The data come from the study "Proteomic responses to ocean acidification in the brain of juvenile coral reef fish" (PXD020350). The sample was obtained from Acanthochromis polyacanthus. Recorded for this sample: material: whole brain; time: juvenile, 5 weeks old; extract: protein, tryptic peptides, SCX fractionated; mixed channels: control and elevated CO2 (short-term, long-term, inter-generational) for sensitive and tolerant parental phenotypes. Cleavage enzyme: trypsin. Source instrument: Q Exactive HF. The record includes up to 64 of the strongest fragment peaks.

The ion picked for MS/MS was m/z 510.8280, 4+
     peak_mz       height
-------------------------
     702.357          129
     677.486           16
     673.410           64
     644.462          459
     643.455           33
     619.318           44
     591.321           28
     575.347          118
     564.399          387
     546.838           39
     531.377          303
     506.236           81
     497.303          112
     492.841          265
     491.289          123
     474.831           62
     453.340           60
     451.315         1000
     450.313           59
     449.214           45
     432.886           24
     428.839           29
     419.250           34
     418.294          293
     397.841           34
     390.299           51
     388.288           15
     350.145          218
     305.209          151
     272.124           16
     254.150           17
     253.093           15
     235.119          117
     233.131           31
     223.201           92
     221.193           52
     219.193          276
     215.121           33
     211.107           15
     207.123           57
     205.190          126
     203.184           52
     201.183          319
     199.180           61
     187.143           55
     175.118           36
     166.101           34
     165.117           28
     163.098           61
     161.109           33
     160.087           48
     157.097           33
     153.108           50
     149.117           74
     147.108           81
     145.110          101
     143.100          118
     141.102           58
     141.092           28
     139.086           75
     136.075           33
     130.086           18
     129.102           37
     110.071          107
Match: [iTRAQ8plex]-IIIPHDVGLTILK[iTRAQ8plex] - 0.90
Modifications: an iTRAQ 8-plex tag on the N-terminus and an iTRAQ 8-plex tag on K13 | Formula: C82[13C]14H166N22[15N]2O23 | Theoretical neutral mass: 2039.2968 Da | Precursor mass error: -6.8 ppm | Cleavages seen: 9 of 12 | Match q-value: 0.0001 | Precursor neutral mass: 2039.283 Da
Fragment ions:
ion	m/z
imm. H	110.071
int VG-CO	129.102
int VG	157.097
int PH-CO	207.123
int PH	235.119
int HD	253.093
int DVG	272.124
whole tag	305.209
int PHD	350.145
a1	390.299
b1	418.294
int PHDV	449.214
y1	451.315
b6(2+)	497.303
int PHDVG	506.236
b2	531.377
b7(2+)	546.838
y2	564.399
b8(2+)	575.347
int PHDVGL	619.318
b3	644.462
b10-H2O(2+)	673.410
y3	677.486